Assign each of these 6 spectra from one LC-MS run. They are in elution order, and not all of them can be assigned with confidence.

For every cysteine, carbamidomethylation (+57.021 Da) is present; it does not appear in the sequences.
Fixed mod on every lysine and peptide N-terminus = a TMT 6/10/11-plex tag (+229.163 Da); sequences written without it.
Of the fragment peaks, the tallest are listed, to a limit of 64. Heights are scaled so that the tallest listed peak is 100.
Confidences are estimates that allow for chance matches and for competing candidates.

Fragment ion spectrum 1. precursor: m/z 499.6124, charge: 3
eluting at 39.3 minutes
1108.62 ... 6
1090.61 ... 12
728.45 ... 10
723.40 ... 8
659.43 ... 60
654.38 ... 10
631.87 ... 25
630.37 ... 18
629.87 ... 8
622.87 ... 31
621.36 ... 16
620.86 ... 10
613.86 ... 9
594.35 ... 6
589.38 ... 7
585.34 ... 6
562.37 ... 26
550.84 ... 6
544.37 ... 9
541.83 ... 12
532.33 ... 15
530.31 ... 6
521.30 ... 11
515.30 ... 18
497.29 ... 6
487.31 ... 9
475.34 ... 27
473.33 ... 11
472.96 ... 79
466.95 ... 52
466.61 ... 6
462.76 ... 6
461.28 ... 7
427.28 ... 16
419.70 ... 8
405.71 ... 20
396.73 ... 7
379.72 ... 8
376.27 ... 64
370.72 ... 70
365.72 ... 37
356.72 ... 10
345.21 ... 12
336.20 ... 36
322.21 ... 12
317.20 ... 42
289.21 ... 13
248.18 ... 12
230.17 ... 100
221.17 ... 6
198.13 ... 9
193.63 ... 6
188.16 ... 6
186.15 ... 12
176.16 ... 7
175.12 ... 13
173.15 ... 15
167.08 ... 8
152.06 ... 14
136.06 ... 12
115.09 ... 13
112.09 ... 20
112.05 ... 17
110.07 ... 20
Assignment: SPTRS(+79.97)PSVK
Certainty: 99%
Chemical formula: C56[13C]8H112N15[15N]2O21P
Calculated monoisotopic mass: 1495.8165 Da
Precursor mass error: -0.8 ppm
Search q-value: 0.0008
Species: Homo sapiens
Observed mass: 1495.815 Da
Fragment ions: 376.27 is y1, 475.34 is y2, 562.37 is y3, 659.43 is y4, 317.20 is b1, 515.30 is b3, 336.20 is b4++, 419.70 is b5++, 544.37 is y3-H2O, 728.45 is y5-H3PO4, 541.83 is y8-H3PO4++, 497.29 is b3-H2O, 654.38 is b4-NH3, 370.72 is b5-H3PO4++, 462.76 is b7-H3PO4++, 289.21 is a1, 487.31 is a3, 466.95 is p-H3PO4+++, 112.09 is R-NH3 immonium, 230.17 is intact tag

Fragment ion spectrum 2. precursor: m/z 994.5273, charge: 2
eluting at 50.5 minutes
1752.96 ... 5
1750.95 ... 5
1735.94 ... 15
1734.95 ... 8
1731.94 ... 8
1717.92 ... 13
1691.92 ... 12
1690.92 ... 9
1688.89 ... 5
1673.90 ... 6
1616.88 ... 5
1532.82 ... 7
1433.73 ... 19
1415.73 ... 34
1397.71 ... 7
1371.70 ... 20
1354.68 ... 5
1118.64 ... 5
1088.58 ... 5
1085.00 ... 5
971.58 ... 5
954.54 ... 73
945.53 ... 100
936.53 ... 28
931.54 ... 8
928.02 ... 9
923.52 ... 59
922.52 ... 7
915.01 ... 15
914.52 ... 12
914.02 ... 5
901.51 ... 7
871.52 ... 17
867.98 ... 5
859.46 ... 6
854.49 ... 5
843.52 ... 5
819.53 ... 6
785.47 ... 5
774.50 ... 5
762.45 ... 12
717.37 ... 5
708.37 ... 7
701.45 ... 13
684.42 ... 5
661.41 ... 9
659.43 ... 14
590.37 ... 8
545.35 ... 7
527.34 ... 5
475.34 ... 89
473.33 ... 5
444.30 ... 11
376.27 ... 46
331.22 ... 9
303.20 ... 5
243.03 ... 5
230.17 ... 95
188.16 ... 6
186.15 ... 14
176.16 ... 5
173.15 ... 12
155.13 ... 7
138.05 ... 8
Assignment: TLTRTS(+79.97)QETADVK
Certainty: 95%
Chemical formula: C75[13C]8H145N20[15N]2O31P
Calculated monoisotopic mass: 1987.0393 Da
Precursor mass error: +0.4 ppm
Species: Homo sapiens
Observed mass: 1987.040 Da
Fragment ions: 376.27 is y1, 475.34 is y2, 590.37 is y3, 661.41 is y4, 762.45 is y5, 331.22 is b1, 444.30 is b2, 545.35 is b3, 701.45 is b4, 1088.58 is y8-H3PO4, 527.34 is b3-H2O, 684.42 is b4-NH3, 785.47 is b5-NH3, 871.52 is b6-H3PO4, 1415.73 is b11-H3PO4, 708.37 is b11-H3PO4++, 945.53 is p-H3PO4++, 230.17 is intact tag

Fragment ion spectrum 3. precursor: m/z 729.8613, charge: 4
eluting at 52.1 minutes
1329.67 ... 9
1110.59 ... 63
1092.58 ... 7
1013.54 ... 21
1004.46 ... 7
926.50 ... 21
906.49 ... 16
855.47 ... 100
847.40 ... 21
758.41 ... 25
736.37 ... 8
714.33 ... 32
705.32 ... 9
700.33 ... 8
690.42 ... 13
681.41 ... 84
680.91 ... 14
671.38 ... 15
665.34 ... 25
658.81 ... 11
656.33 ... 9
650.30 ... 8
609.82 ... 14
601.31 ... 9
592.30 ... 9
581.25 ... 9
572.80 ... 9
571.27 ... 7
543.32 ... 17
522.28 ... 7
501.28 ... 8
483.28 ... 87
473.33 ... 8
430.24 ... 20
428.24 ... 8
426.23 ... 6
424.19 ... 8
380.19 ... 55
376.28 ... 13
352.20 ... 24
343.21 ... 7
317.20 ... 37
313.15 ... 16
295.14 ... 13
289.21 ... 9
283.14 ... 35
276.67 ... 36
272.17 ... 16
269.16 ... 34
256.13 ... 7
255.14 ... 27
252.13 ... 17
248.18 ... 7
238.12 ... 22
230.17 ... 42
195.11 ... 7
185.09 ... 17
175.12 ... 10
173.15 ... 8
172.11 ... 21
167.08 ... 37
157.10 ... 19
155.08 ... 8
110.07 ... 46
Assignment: SPS(+79.97)PPTQHTGQPPGQPSAPSQLSAPR
Certainty: 95%
Chemical formula: C119[13C]4H196N36[15N]O43P
Calculated monoisotopic mass: 2915.4130 Da
Precursor mass error: +1.1 ppm
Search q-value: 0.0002
Species: Homo sapiens
Observed mass: 2915.416 Da
Fragment ions: 175.12 is y1, 272.17 is y2, 343.21 is y3, 172.11 is y3++, 430.24 is y4, 543.32 is y5, 671.38 is y6, 758.41 is y7, 855.47 is y8, 428.24 is y8++, 926.50 is y9, 1013.54 is y10, 1110.59 is y11, 317.20 is b1, 581.25 is b3, 1004.46 is b7, 571.27 is b8++, 650.30 is b10++, 714.33 is b11++, 255.14 is y2-NH3, 1092.58 is y11-H2O, 483.28 is b3-H3PO4, 906.49 is b7-H3PO4, 522.28 is b8-H3PO4++, 572.80 is b9-H3PO4++, 601.31 is b10-H3PO4++, 1329.67 is b11-H3PO4, 665.34 is b11-H3PO4++, 705.32 is b11-H2O++, 289.21 is a1, 155.08 is int(PG), 157.10 is int(PS-CO), 167.08 is int(PS-H2O), 185.09 is int(PS), 195.11 is int(PP), 238.12 is int(PSA-H2O), 252.13 is int(PPG), 256.13 is int(PSA), 283.14 is int(GQP), 295.14 is int(QPS-H2O), 313.15 is int(QPS), 380.19 is int(GQPP), 424.19 is int(QHTG), 426.23 is int(PSQL), 110.07 is H immonium, 230.17 is intact tag

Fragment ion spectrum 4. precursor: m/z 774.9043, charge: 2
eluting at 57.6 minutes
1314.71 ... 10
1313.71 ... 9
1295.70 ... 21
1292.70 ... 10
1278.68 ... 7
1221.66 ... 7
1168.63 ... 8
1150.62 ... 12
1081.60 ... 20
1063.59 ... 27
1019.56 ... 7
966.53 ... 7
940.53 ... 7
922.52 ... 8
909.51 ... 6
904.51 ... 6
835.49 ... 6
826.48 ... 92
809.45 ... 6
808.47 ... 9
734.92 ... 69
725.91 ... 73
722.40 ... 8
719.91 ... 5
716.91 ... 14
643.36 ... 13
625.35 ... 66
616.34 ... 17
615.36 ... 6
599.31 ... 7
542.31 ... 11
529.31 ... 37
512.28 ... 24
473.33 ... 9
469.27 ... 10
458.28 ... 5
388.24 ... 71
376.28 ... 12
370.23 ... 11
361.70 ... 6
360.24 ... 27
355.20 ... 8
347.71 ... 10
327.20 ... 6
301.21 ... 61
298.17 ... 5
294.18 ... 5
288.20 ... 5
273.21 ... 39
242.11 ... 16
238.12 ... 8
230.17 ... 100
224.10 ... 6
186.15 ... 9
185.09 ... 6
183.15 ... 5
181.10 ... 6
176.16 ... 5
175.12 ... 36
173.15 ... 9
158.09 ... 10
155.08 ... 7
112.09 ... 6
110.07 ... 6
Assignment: ASPGT(+79.97)PLSPGSLR
Certainty: 99%
Chemical formula: C61[13C]4H111N17[15N]O23P
Calculated monoisotopic mass: 1547.7912 Da
Precursor mass error: +1.9 ppm
Species: Homo sapiens
Observed mass: 1547.794 Da
Fragment ions: 175.12 is y1, 288.20 is y2, 529.31 is y5, 616.34 is y6, 826.48 is y8, 301.21 is b1, 388.24 is b2, 542.31 is b4, 158.09 is y1-NH3, 512.28 is y5-NH3, 599.31 is y6-NH3, 808.47 is y8-H2O, 809.45 is y8-NH3, 909.51 is y9-H3PO4, 966.53 is y10-H3PO4, 1063.59 is y11-H3PO4, 1150.62 is y12-H3PO4, 370.23 is b2-H2O, 625.35 is b5-H3PO4, 722.40 is b6-H3PO4, 835.49 is b7-H3PO4, 922.52 is b8-H3PO4, 273.21 is a1, 360.24 is a2, 725.91 is p-H3PO4++, 155.08 is int(PG), 185.09 is int(SP), 224.10 is int(SPG-H2O), 242.11 is int(SPG), 298.17 is int(PLS), 355.20 is int(LSPG), 112.09 is R-NH3 immonium, 230.17 is intact tag

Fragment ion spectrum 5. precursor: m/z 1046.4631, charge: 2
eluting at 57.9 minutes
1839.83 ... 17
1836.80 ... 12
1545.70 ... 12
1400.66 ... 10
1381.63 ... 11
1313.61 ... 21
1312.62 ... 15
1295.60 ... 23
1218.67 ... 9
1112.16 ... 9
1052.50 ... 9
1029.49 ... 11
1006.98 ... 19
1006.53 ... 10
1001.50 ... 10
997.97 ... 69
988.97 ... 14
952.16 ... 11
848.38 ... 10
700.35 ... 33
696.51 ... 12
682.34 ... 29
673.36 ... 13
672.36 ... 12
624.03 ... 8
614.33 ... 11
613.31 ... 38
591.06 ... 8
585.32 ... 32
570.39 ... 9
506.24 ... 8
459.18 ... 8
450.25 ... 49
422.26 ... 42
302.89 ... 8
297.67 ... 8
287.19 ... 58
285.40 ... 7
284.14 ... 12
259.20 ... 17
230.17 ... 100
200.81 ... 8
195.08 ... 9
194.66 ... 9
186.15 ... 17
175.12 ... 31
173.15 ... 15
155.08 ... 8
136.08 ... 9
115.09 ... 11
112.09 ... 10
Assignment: GYYS(+79.97)PYSVSGSGSTAGSR
Certainty: 70%
Runners-up: GYYSPYSVS(+79.97)GSGSTAGSR (confidence 5%)
The fragments leave the site open.
Observed mass: 2090.912 Da
Fragment ions (first sequence): 175.12 is y1, 1052.50 is y12, 1312.62 is y14, 287.19 is b1, 450.25 is b2, 613.31 is b3, 848.38 is y10-H2O, 1295.60 is y14-NH3, 1381.63 is y15-H3PO4, 682.34 is b4-H3PO4, 1029.49 is b7-H3PO4, 259.20 is a1, 422.26 is a2, 585.32 is a3, 112.09 is R-NH3 immonium, 136.08 is Y immonium, 230.17 is intact tag

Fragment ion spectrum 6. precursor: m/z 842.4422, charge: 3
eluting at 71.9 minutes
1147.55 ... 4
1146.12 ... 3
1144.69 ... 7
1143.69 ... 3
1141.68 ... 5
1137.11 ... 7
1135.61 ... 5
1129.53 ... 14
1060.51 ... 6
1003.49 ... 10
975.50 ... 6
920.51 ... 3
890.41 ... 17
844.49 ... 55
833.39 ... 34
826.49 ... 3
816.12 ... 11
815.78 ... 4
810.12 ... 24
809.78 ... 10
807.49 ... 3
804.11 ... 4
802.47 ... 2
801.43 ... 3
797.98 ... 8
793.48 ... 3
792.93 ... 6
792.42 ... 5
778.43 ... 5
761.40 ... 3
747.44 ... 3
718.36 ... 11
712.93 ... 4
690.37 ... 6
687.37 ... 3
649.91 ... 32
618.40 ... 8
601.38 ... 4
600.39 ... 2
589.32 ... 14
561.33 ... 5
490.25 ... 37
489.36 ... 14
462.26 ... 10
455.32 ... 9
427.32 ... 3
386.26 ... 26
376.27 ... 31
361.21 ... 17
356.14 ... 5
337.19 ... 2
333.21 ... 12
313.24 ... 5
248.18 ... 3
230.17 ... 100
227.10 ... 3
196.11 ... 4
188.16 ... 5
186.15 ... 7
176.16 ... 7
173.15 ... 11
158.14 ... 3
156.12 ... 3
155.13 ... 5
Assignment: MEVEDGLGS(+79.97)PKPEEIK
Certainty: 99%
Chemical formula: C99[13C]12H185N21[15N]3O37PS
Calculated monoisotopic mass: 2524.3104 Da
Precursor mass error: -2.2 ppm
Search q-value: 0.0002
Species: Homo sapiens
Observed mass: 2524.305 Da
Fragment ions: 376.27 is y1, 489.36 is y2, 618.40 is y3, 747.44 is y4, 844.49 is y5, 601.38 is y6++, 649.91 is y7++, 361.21 is b1, 490.25 is b2, 589.32 is b3, 718.36 is b4, 833.39 is b5, 890.41 is b6, 1003.49 is b7, 1060.51 is b8, 600.39 is y3-H2O, 826.49 is y5-H2O, 712.93 is y9-H3PO4++, 797.98 is y11-H3PO4++, 1129.53 is b9-H3PO4, 792.42 is b11-H3PO4++, 333.21 is a1, 462.26 is a2, 561.33 is a3, 975.50 is a7, 809.78 is p-H3PO4+++, 227.10 is int(PE), 356.14 is int(PEE), 427.32 is int(PK-CO), 455.32 is int(PK), 230.17 is intact tag, 792.93 is b11-H3PO4++ iso1, 810.12 is p-H3PO4+++ iso1

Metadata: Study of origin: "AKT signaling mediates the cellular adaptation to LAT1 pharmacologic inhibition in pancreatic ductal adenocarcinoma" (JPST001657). Source organism: Homo sapiens. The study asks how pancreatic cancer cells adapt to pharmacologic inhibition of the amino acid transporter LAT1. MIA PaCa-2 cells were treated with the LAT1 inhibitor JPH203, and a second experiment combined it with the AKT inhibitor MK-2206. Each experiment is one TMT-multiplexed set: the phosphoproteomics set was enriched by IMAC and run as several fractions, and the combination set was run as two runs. Digestion was done with trypsin. Instrument of acquisition: Q Exactive.